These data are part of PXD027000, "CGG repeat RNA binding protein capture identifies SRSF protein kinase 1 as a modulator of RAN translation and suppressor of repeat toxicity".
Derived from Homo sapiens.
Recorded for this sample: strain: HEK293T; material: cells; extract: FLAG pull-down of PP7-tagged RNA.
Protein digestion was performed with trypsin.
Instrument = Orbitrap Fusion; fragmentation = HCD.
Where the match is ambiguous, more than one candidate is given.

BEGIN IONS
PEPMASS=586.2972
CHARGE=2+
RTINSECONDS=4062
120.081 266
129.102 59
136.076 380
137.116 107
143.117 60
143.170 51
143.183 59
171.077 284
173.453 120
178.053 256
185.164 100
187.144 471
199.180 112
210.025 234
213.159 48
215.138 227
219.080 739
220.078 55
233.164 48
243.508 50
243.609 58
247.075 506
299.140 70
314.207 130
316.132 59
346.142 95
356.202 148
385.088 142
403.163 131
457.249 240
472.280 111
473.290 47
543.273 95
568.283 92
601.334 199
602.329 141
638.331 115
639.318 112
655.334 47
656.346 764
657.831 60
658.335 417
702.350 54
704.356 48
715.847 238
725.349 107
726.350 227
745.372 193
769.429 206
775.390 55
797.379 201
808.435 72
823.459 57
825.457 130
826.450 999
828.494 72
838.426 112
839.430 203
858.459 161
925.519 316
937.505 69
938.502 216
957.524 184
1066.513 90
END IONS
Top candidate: DMVGIAQTGSGK(+8) (0.99)
Modifications: a heavy SILAC label on K12
Molecular formula: C41[13C]6H82N12[15N]2O18S
Theoretical neutral mass: 1170.5794 Da
Intensity explained: 40%
Bonds covered: 6 of 11
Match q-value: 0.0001
Protein: Probable ATP-dependent RNA helicase DDX17 (DDX17, Q92841)
Organism: Homo sapiens
Observed mass: 1170.580 Da
Stretches of unproven order: D1-M2, A6-Q7, G9-K12
Fragment ions: 356.202 (y4), 457.249 (y5 +T), 656.346 (y7 +AQ), 769.429 (y8 +I), 826.450 (y9 +G), 925.519 (y10 +V), 247.075 (b2 +DM), 346.142 (b3 +V), 403.163 (b4 +G), 137.116 (y1-H2O), 568.283 (y6-NH3), 638.331 (y7-H2O), 639.318 (y7-NH3), 808.435 (y9-H2O), 219.080 (a2)